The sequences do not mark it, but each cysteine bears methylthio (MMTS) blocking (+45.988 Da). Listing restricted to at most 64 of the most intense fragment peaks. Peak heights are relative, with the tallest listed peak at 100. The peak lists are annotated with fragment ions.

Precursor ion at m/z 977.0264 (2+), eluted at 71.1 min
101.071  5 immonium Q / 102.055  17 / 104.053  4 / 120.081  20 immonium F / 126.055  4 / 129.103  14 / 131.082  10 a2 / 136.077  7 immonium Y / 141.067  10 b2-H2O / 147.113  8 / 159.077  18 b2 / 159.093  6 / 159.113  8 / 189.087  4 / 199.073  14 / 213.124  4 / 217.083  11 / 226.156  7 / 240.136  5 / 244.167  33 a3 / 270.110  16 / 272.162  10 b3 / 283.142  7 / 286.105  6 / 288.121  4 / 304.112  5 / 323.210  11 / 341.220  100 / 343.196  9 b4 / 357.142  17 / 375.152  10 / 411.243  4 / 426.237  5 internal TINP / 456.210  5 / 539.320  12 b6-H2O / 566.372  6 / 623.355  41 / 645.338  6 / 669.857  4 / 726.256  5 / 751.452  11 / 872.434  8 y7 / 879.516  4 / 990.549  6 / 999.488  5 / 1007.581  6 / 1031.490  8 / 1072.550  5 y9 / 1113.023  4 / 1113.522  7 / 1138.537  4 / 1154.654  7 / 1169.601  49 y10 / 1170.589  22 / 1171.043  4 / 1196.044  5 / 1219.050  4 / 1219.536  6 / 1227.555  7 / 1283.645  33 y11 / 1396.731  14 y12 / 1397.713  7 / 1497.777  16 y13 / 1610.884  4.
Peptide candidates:
1) TGLALTINPSITYASFQR [0.99]
Precursor error: +0.8 ppm; Matched intensity: 36%; Cleavages seen: 9 of 17; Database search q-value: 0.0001; Protein match: Peroxisomal adenine nucleotide transporter 1 (ANT1, Q06497); Taxon: Saccharomyces cerevisiae; Precursor neutral mass: 1952.038 Da

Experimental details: Material from Saccharomyces cerevisiae was analysed. Sample details: material: mitochondria; method: Orbitrap Exploris 480, DDA positive mode. The digesting enzyme was trypsin.